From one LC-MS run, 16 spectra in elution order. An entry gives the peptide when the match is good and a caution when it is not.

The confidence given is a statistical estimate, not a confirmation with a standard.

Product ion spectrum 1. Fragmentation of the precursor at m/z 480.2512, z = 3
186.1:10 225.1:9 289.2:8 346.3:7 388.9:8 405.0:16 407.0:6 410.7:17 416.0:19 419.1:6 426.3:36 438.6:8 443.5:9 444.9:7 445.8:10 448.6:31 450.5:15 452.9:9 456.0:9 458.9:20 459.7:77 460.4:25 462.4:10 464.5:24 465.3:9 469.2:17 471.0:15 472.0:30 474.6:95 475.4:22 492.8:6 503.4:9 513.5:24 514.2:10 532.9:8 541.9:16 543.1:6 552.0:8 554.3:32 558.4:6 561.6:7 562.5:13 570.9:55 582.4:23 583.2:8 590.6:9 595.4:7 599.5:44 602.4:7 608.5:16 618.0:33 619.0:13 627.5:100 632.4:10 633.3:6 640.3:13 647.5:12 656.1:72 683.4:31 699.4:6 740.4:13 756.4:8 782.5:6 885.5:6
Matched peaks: 289.2 y2; 426.3 y3; 554.3 y4; 683.4 y5; 782.5 y6; 448.6 y7^2; 513.5 y8^2; 570.9 y9^2; 627.5 y10^2; 186.1 b1; 756.4 b6; 885.5 b7; 443.5 b7^2; 474.6 p-H2O^3
Possible peptides: {"(cam)-KLDENVEKHNR": 0.25, "KLDE(cam)NVEKHNR": 0.25, "KLD(cam)ENVEKHNR": 0.20, "K(cam)LDENVEKHNR": 0.15, "something else": 0.15}
The peaks do not settle the modification site.

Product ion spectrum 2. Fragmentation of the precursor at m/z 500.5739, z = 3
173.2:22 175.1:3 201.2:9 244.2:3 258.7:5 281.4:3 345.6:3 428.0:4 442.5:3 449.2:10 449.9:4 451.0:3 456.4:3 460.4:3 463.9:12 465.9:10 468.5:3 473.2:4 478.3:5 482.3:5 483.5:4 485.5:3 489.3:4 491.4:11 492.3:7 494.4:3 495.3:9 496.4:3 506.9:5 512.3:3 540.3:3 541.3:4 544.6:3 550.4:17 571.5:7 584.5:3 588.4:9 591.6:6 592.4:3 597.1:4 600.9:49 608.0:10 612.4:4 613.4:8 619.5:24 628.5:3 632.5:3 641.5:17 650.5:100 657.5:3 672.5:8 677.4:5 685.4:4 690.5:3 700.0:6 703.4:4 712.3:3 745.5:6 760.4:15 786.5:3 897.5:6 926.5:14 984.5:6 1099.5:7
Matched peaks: 175.1 y1; 588.4 y5; 703.4 y6; 760.4 y7; 897.5 y8; 449.2 y8^2; 506.9 y9^2; 1099.5 y10; 550.4 y10^2; 600.9 y11^2; 650.5 y12^2; 700.0 y13^2; 201.2 b2; 456.4 y4-H2O; 685.4 y6-H2O; 641.5 y12-H2O^2; 173.2 a2
Possible peptides: {"TVVTSDHGN(deam)NLGER": 0.85, "TVVTSDHGNN(deam)LGER": 0.10}
The peaks do not settle the modification site.
Modifications: deamidation on N9
Chemical formula: C60H98N20O25
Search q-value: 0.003

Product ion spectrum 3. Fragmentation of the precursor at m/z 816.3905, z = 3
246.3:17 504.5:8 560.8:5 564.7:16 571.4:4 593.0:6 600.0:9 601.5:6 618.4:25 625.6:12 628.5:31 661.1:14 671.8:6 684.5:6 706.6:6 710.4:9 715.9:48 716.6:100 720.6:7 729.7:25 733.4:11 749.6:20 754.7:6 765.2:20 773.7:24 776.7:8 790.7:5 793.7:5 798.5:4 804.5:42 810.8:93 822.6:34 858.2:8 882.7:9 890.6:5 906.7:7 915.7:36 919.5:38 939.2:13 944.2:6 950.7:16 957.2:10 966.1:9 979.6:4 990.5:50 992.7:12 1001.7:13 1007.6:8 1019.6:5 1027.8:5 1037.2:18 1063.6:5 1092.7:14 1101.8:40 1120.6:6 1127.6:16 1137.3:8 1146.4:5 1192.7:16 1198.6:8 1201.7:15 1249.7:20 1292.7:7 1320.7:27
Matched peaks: 246.3 y2; 618.4 y6; 733.4 y7; 804.5 y8; 919.5 y9; 990.5 y10; 1127.6 y11; 564.7 y11^2; 1198.6 y12; 600.0 y12^2; 882.7 y16^2; 939.2 y17^2; 773.7 y21^3; 571.4 b5; 684.5 b6; 1007.6 b8; 1120.6 b9; 560.8 b9^2; 1249.7 b10; 625.6 b10^2; 1320.7 b11; 661.1 b11^2; 729.7 b12^2; 765.2 b13^2; 822.6 b14^2; 858.2 b15^2; 915.7 b16^2; 966.1 b17^2; 1001.7 b18^2; 1037.2 b19^2; 1101.8 b20^2; 1137.3 b21^2; 957.2 b17-H2O^2; 992.7 b18-H2O^2; 979.6 a8; 1092.7 b20-H2O^2 or a9; 810.8 p-H2O^3
Possible peptides: {"EGDLRLH(cam)ELEAHADADTAAEAR": 0.50, "EGDLRLHE(cam)LEAHADADTAAEAR": 0.20, "something else": 0.30}
The peaks do not settle the modification site.

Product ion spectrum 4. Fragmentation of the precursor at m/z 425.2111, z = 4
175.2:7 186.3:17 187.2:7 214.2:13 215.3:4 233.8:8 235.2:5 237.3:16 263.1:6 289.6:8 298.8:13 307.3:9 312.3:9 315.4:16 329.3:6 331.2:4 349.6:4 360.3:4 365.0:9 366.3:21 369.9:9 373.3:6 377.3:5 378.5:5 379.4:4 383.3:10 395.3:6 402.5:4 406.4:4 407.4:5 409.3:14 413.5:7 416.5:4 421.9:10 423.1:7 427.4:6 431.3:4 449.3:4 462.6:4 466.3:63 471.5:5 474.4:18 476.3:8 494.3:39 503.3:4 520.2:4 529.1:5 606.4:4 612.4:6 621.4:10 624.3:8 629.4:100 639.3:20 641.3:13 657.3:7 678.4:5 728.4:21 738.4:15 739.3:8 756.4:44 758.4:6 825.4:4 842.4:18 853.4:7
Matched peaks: 175.2 y1; 312.3 y2; 409.3 y3; 466.3 y4; 233.8 y4^2; 629.4 y5; 315.4 y5^2; 728.4 y6; 365.0 y6^2; 842.4 y7; 421.9 y7^2; 471.5 y8^2; 237.3 b2; 366.3 b3; 494.3 b4; 641.3 b5; 756.4 b6; 449.3 y4-NH3; 612.4 y5-NH3; 624.3 b5-NH3; 738.4 b6-H2O; 476.3 b4-H2O or b8-H2O^2; 739.3 b6-H2O M+1
Possible peptides: {"VHEQFDVNVYGPHR via the M+1 peak": 0.99}
Modifications: none
Chemical formula: C76H109N23O22
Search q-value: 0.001

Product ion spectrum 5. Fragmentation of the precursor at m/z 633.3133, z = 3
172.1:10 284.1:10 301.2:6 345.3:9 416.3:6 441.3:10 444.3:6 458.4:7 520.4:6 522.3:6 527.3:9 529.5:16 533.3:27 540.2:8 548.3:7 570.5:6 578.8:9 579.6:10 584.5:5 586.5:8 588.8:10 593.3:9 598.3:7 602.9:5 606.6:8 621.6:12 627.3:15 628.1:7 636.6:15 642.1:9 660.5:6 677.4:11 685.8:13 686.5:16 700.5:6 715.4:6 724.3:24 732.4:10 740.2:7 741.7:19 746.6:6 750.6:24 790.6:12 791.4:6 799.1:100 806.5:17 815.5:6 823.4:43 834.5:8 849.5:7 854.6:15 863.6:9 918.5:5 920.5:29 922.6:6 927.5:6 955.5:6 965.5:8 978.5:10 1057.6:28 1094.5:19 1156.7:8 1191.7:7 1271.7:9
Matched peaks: 345.3 y3; 458.4 y4; 586.5 y5; 806.5 y7; 1057.6 y9; 529.5 y9^2; 1156.7 y10; 578.8 y10^2; 1271.7 y11; 636.6 y11^2; 685.8 y12^2; 750.6 y13^2; 799.1 y14^2; 533.3 y14^3; 863.6 y15^2; 172.1 b2; 301.2 b3; 527.3 b5; 441.3 y4-NH3; 732.4 y6-NH3; 854.6 y15-H2O^2; 284.1 b3-NH3; 724.3 b7-NH3; 598.3 a6; 920.5 y8 or y16^2
Possible peptides: {"GNEPEVDVHNGYQIAVR via the M+1 peak": 0.99}
Modifications: none
Chemical formula: C81H125N25O28
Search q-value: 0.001

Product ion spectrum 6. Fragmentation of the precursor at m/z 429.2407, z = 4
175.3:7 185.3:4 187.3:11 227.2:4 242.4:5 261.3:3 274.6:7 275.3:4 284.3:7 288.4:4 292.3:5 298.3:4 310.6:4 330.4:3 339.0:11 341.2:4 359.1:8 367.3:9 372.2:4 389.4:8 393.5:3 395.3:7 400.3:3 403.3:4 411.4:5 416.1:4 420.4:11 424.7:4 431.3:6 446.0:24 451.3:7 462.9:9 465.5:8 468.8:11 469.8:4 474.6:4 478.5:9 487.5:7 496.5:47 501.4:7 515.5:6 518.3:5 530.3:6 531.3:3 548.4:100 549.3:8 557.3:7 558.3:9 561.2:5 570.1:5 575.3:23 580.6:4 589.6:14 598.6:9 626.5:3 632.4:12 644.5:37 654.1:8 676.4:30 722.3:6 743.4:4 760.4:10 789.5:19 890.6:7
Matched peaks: 175.3 y1; 451.3 y3; 548.4 y4; 676.4 y5; 339.0 y5^2; 789.5 y6; 890.6 y7; 446.0 y7^2; 496.5 y8^2; 598.6 y10^2; 292.3 b2; 518.3 b4; 575.3 b5; 722.3 b6; 462.9 b8^2; 530.3 y4-H2O; 589.6 y10-H2O^2; 654.1 y11-H2O^2; 372.2 b3-NH3; 557.3 b5-H2O; 558.3 b5-NH3; 549.3 y4 M+1
Possible peptides: {"KYPEGFTTLKPYLR via the M+1 peak": 0.99}
Modifications: none
Chemical formula: C82H125N19O21
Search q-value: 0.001

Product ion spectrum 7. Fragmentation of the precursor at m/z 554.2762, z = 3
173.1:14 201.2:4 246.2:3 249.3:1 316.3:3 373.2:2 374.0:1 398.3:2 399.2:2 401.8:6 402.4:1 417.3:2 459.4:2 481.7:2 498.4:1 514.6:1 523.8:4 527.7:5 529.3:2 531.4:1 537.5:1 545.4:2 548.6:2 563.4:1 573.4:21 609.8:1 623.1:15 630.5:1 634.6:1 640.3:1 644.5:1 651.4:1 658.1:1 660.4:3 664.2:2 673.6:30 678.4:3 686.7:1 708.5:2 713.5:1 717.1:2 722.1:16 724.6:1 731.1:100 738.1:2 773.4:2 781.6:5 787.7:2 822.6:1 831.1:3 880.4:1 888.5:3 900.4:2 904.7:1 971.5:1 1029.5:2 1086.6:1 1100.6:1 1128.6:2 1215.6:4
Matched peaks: 246.2 y2; 401.8 y6^2; 523.8 y8^2; 573.4 y9^2; 623.1 y10^2; 673.6 y11^2; 731.1 y12^2; 787.7 y13^2; 201.2 b2; 316.3 b3; 529.3 y4-H2O; 900.4 y7-NH3; 1029.5 y8-NH3; 722.1 y12-H2O^2; 173.1 a2
Possible peptides: {"SLDTVVEDVRD(cam)EAR": 0.40, "SLDTVVEDVRDE(cam)AR": 0.30, "SLDTVVED(cam)VRDEAR": 0.05, "something else": 0.25}
The peaks do not settle the modification site.

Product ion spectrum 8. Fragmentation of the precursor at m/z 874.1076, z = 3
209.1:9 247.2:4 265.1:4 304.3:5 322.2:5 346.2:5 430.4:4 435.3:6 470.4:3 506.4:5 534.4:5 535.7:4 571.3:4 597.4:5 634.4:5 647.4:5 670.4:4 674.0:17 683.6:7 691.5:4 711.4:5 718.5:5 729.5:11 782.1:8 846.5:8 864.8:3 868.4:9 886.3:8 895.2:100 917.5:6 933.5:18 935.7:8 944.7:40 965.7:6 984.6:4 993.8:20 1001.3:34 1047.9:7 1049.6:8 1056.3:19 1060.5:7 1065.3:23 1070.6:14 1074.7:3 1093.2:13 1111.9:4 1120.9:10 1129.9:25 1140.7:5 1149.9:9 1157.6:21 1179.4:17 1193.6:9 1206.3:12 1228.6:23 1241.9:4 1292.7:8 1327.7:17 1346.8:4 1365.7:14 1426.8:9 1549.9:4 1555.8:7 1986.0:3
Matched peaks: 534.4 y4; 647.4 y5; 718.5 y6; 846.5 y7; 933.5 y8; 1070.6 y9; 1157.6 y10; 1228.6 y11; 1327.7 y12; 1426.8 y13; 1555.8 y14; 1986.0 y18; 993.8 y18^2; 1093.2 y20^2; 729.5 y20^3; 1149.9 y21^2; 1206.3 y22^2; 1241.9 y23^2; 209.1 b2; 322.2 b3; 435.3 b4; 506.4 b5; 634.4 b6; 691.5 b7; 346.2 b7^2; 917.5 b9; 1193.6 b11; 597.4 b11^2; 1292.7 b12; 1549.9 b15; 984.6 y18-H2O^2; 304.3 b3-H2O
Possible peptides: {"HALLAQGPEFEVVASHSQALAQC(cam)R via the M+1 peak": 0.99}
Modifications: carbamidomethylation on C23
Chemical formula: C113H179N35O35S
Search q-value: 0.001

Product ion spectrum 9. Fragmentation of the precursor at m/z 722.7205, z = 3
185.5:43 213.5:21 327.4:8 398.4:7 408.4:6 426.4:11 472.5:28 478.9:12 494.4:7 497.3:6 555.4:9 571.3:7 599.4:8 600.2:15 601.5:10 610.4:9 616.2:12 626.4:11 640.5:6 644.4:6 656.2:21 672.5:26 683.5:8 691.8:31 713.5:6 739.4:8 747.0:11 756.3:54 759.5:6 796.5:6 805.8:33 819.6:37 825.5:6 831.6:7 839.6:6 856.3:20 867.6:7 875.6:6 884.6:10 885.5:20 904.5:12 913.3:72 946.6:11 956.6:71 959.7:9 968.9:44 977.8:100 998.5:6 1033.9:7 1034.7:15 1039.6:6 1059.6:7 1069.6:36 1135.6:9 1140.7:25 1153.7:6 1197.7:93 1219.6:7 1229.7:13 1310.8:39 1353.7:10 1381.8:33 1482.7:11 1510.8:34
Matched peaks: no assignments
Possible peptides: unknown

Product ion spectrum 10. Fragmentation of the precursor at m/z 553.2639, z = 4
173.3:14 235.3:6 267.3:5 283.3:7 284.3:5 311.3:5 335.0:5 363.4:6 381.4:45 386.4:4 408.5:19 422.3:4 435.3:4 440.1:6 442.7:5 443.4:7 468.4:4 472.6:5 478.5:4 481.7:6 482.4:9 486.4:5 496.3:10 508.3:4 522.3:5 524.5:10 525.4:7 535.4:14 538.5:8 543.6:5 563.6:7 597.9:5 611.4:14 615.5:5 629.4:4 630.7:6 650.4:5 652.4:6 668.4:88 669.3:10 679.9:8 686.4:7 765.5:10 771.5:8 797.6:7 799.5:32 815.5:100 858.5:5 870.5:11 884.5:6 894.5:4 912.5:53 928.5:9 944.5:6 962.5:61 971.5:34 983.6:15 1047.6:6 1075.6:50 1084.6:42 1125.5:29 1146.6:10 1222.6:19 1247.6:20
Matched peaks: 381.4 y3; 496.3 y4; 611.4 y5; 668.4 y6; 815.5 y7; 408.5 y7^2; 962.5 y8; 481.7 y8^2; 1125.5 y9; 173.3 b2; 858.5 b8; 971.5 b9; 486.4 b9^2; 1084.6 b10; 1247.6 b11; 771.5 b13^2; 267.3 y2-NH3; 650.4 y6-H2O; 944.5 y8-H2O; 669.3 y6 M+1
Possible peptides: {"TAFGTHWGLIYFFGDDPHK via the M+1 peak": 0.90}
Modifications: none
Chemical formula: C107H141N25O27
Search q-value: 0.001

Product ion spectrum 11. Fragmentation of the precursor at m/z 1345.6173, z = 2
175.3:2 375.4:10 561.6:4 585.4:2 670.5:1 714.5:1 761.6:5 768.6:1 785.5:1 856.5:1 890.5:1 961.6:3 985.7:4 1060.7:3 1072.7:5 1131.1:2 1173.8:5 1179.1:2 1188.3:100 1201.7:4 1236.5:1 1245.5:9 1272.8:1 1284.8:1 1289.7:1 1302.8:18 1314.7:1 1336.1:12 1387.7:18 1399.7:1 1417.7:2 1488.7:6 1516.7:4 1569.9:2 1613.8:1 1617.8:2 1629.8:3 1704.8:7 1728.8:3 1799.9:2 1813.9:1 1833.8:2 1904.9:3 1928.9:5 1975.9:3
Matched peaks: 175.3 y1; 375.4 y3; 561.6 y5; 761.6 y7; 890.5 y8; 961.6 y9; 1060.7 y10; 1302.8 y12; 1417.7 y13; 1704.8 y16; 1833.8 y17; 1904.9 y18; 1975.9 y19; 1131.1 y21^2; 1245.5 y23^2; 585.4 b5; 714.5 b6; 785.5 b7; 856.5 b8; 985.7 b9; 1072.7 b10; 1201.7 b11; 1272.8 b12; 1387.7 b13; 1516.7 b14; 1629.8 b15; 1728.8 b16; 1799.9 b17; 1928.9 b18; 1284.8 y12-H2O; 1399.7 y13-H2O; 1336.1 p-H2O^2
Possible peptides: {"AEDIREAAESEADEIVAEAEADAER via the M+1 peak": 0.90}
Modifications: none
Chemical formula: C108H173N31O49
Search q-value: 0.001

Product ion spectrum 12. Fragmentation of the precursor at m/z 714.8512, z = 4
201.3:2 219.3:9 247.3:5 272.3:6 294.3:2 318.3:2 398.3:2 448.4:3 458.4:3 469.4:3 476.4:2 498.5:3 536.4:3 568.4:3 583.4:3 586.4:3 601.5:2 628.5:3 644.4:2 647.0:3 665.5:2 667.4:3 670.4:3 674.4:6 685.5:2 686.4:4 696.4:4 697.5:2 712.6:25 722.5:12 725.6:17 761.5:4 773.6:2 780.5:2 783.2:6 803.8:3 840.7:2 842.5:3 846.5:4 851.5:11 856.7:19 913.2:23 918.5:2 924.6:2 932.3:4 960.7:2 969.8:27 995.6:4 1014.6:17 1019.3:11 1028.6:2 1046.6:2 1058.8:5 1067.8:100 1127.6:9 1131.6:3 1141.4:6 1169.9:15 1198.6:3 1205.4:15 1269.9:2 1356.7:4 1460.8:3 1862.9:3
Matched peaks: 272.3 y2; 201.3 y3^2; 458.4 y4; 674.4 y6; 846.5 y8; 725.6 y12^2; 783.2 y13^2; 856.7 y14^2; 913.2 y15^2; 969.8 y16^2; 1019.3 y17^2; 1067.8 y18^2; 1141.4 y19^2; 1169.9 y20^2; 1205.4 y21^2; 1269.9 y22^2; 247.3 b2; 318.3 b3; 722.5 b7; 918.5 b9; 932.3 b16^2; 960.7 y16-H2O^2; 1014.6 b10-NH3; 219.3 a2
Possible peptides: {"VFAEAGFPVLLFDYRHFGDSEGEPR via the M+1 peak": 0.99}
Modifications: none
Chemical formula: C133H187N33O38
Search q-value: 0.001

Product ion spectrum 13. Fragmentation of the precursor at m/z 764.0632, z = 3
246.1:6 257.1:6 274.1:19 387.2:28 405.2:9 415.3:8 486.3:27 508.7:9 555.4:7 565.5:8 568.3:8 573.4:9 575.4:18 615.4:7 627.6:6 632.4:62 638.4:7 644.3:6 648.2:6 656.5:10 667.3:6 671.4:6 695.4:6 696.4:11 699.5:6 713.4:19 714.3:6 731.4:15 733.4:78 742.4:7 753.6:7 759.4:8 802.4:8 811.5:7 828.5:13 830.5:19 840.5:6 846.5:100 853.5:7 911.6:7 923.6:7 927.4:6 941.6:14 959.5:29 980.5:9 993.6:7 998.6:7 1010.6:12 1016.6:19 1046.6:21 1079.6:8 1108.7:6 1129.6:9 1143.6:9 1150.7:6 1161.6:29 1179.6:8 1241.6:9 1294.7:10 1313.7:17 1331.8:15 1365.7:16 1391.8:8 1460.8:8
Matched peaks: 405.2 y3; 575.4 y5; 632.4 y6; 733.4 y7; 846.5 y8; 1046.6 y10; 1161.6 y11; 1460.8 y14; 274.1 b2; 387.2 b3; 486.3 b4; 573.4 b5; 731.4 b7; 830.5 b8; 1016.6 b10; 1129.6 b11; 565.5 b11^2; 615.4 y6-NH3; 828.5 y8-H2O; 1143.6 y11-H2O; 555.4 b5-H2O; 656.5 b6-H2O; 713.4 b7-H2O; 998.6 b10-H2O; 246.1 a2; 802.4 a8; 941.6 y9-H2O or b9-H2O; 959.5 b9 or y9; 1313.7 b13-H2O or y13-H2O; 1331.8 y13 or b13; 714.3 b7-H2O M+1
Possible peptides: {"(cam)-SELVSTGVEGLDSILTGGITER": 0.70, "something else": 0.30}

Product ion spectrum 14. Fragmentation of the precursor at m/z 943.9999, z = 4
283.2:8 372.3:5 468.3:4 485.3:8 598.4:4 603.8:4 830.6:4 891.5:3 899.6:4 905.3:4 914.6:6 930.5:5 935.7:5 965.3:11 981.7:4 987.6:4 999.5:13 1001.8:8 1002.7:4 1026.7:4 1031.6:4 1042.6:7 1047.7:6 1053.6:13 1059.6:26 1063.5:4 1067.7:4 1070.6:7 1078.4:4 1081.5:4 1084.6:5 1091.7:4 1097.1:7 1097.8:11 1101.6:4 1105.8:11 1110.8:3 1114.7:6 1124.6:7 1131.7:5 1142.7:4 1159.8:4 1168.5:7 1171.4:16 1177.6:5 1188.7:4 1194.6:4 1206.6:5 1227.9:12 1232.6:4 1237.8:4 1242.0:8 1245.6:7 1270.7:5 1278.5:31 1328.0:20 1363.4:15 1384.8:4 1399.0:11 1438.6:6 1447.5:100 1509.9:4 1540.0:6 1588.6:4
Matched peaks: 914.6 y7; 1042.6 y8; 1509.9 y13; 1105.8 y19^2; 1171.4 y20^2; 1227.9 y21^2; 1278.5 y22^2; 1328.0 y23^2; 1363.4 y24^2; 1399.0 y25^2; 1447.5 y26^2; 965.3 y26^3; 1540.0 y28^2; 1588.6 y29^2; 1059.6 y29^3; 372.3 b4; 485.3 b5; 598.4 b6; 1124.6 y9-NH3; 468.3 b5-NH3; 1031.6 b11-NH3; 1101.6 b12-H2O
Possible peptides: {"TAAQILPGQPAAVTLMSDAVRD(cam)SPLAVQFVEQHVR": 0.15, "TAAQILPGQPAAVTLMSD(cam)AVRDSPLAVQFVEQHVR": 0.15, "something else": 0.70}
The peaks do not settle the modification site.

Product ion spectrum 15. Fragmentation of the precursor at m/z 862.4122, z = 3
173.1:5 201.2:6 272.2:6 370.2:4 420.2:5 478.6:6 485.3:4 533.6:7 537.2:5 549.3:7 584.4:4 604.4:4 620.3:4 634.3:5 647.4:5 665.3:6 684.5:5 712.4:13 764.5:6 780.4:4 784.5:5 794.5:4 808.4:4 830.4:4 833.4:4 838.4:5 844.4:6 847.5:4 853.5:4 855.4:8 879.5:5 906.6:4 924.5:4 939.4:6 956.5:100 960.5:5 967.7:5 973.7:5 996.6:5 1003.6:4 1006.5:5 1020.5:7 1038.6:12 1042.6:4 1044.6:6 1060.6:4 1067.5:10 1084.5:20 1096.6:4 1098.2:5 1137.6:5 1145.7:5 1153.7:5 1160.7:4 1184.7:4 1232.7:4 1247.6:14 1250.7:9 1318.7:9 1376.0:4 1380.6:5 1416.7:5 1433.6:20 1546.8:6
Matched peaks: 420.2 y3; 549.3 y4; 712.4 y5; 956.5 y7; 1084.5 y8; 1247.6 y9; 1318.7 y10; 1433.6 y11; 1546.8 y12; 201.2 b2; 853.5 b8; 1038.6 b10; 1067.5 y8-NH3; 665.3 b6-H2O; 764.5 b7-H2O; 1020.5 b10-H2O; 173.1 a2
Possible peptides: {"SLAYTFVANAIDAYQPFYEMNR via the M+1 peak": 0.99}
Modifications: none
Chemical formula: C119H170N28O35S
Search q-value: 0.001

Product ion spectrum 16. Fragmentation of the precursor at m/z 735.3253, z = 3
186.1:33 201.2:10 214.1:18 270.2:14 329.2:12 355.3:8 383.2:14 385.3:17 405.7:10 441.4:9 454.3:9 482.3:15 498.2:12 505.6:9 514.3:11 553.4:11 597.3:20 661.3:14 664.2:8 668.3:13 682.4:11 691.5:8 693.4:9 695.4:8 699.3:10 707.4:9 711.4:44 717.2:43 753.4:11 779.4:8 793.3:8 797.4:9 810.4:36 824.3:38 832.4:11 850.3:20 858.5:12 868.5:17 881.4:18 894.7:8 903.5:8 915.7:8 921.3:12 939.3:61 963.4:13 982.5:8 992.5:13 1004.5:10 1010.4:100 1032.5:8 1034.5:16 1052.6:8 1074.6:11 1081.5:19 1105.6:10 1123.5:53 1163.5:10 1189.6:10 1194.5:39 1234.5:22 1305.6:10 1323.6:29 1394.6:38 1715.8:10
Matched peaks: 514.3 y5; 661.3 y6; 824.3 y7; 939.3 y8; 1010.4 y9; 1123.5 y10; 1194.5 y11; 1323.6 y12; 1394.6 y13; 214.1 b2; 329.2 b3; 711.4 b7; 810.4 b8; 405.7 b8^2; 881.4 b9; 441.4 b9^2; 1081.5 b11; 693.4 b7-H2O; 793.3 b8-NH3; 186.1 a2; 982.5 a10; 921.3 y8-H2O or b17^2; 992.5 b10-H2O or y9-H2O
Possible peptides: {"NVDPGDLVAEALADYFESDAA with a sodium ion in place of a proton (+21.982 Da) (unlocalised)": 0.90}

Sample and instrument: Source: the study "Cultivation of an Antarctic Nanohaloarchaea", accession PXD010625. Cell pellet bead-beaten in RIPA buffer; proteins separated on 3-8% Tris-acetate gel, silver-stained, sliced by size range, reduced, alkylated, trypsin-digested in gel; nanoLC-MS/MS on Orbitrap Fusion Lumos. Experimental condition: run type: fraction series; organism: Candidatus Nanohaloarchaeum antarcticus with Halorubrum lacusprofundi (enrichment co-culture); material: cells (whole cell protein extract); extract: SDS-PAGE gel slice, in-gel trypsin digest; fraction: gel slice below 52 kDa. Digestion: trypsin. For these measurements the instrument was Orbitrap Fusion Lumos. Fragment tolerance: 0.5 m/z.